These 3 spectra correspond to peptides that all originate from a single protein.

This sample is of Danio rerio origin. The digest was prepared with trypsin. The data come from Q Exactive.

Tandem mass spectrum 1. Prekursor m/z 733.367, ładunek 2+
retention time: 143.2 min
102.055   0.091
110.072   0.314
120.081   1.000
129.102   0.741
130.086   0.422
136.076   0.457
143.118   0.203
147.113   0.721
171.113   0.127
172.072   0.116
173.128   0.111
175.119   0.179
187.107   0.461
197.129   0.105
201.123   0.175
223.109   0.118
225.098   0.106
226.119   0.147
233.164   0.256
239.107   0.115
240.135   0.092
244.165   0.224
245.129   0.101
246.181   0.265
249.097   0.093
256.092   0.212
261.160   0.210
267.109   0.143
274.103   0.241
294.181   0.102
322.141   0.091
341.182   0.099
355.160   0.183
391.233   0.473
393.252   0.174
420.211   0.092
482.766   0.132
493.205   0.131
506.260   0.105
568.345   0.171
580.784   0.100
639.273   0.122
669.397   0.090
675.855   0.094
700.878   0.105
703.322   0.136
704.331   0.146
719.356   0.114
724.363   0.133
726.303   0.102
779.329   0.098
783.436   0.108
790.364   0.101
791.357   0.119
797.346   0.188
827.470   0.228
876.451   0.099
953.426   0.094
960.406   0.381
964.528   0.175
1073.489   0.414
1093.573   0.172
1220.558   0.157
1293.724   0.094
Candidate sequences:
#1 DGTVEHSAYLFVK | 99%
Peak assignments:
m/z 102.06: imm(E)
m/z 110.07: imm(H)
m/z 120.08: imm(F)
m/z 129.10: y1-H2O
m/z 130.09: y1-NH3
m/z 136.08: imm(Y)
m/z 147.11: y1
m/z 173.13: internal TV-CO
m/z 201.12: internal TV
m/z 225.10: internal HS
m/z 233.16: internal LF-CO
m/z 246.18: y2
m/z 249.10: internal EH-H2O
m/z 256.09: b3-H2O
m/z 261.16: internal LF
m/z 267.11: internal EH
m/z 274.10: b3
m/z 322.14: internal SAY
m/z 355.16: b4-H2O
m/z 393.25: y3
m/z 482.77: y8++
m/z 639.27: b6
m/z 669.40: y5
m/z 675.86: y12++
m/z 724.36: precursor-H2O++
m/z 726.30: b7
m/z 779.33: b8-H2O
m/z 797.35: b8
m/z 827.47: y7
m/z 960.41: b9
m/z 964.53: y8
m/z 1073.49: b10
m/z 1093.57: y9
m/z 1220.56: b11

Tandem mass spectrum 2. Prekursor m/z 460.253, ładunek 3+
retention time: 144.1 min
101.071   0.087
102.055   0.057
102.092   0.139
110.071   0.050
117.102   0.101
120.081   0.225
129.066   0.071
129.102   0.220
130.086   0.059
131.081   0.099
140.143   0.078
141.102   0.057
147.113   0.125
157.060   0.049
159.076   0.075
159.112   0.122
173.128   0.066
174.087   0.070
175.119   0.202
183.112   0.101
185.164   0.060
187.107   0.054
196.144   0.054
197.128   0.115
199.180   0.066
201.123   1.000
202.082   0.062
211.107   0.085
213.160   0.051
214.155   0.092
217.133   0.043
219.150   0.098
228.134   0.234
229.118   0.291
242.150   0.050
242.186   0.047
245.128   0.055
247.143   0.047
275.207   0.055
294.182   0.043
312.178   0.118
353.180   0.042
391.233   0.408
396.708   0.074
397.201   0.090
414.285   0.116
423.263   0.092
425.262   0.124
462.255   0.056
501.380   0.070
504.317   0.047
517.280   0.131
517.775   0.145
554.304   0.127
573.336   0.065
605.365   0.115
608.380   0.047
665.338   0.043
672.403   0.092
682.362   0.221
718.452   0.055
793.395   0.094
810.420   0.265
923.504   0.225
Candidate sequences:
#1 DLVQIQQELHR | 99%
Peak assignments:
m/z 101.07: imm(Q)
m/z 102.06: imm(E)
m/z 110.07: imm(H)
m/z 175.12: y1
m/z 185.16: internal LV-CO
m/z 201.12: a2
m/z 211.11: b2-H2O
m/z 213.16: internal LV
m/z 214.16: internal QI-CO
m/z 228.13: internal VQ
m/z 229.12: b2
m/z 242.15: internal QI
m/z 312.18: y2
m/z 396.71: y6-H2O++
m/z 397.20: y6-NH3++
m/z 425.26: y3
m/z 462.26: y7++
m/z 517.28: y8-H2O++
m/z 517.78: y8-NH3++
m/z 554.30: y4
m/z 665.34: y5-NH3
m/z 682.36: y5
m/z 793.40: y6-NH3
m/z 810.42: y6
m/z 923.50: y7

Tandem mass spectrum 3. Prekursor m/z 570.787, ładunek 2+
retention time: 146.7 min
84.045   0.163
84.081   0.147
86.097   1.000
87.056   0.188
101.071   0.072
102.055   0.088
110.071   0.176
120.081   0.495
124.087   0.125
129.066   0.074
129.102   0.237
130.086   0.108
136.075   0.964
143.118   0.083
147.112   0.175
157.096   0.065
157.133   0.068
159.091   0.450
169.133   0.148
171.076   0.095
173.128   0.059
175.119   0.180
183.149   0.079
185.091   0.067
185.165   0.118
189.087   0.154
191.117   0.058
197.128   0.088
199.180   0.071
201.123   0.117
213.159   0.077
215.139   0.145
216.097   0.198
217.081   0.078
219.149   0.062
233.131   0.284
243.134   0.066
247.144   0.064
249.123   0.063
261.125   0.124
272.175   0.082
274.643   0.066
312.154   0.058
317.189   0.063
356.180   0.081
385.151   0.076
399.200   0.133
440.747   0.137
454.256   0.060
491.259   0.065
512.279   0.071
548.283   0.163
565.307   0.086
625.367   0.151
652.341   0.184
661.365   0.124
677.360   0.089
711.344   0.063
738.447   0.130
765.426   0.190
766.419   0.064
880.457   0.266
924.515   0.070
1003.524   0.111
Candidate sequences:
#1 M[+15.9949]LDLSYNIR | 90%
Peak assignments:
m/z 86.10: imm(L/I)
m/z 87.06: imm(N)
m/z 136.08: imm(Y)
m/z 175.12: y1
m/z 197.13: b2-CH4SO
m/z 233.13: a2
m/z 261.13: b2
m/z 274.64: y4-NH3++
m/z 312.15: b3-CH4SO
m/z 548.28: y4-NH3
m/z 565.31: y4
m/z 652.34: y5
m/z 765.43: y6
m/z 880.46: y7
Probable co-eluting peptide: DTWLIIHDK (2+, m/z 570.81): y1 147.11, b2 217.08, y3 399.20, y4 512.28, y5 625.37, y6 738.45

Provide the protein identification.
Myomesin 2a (myom2a, E7EYE1).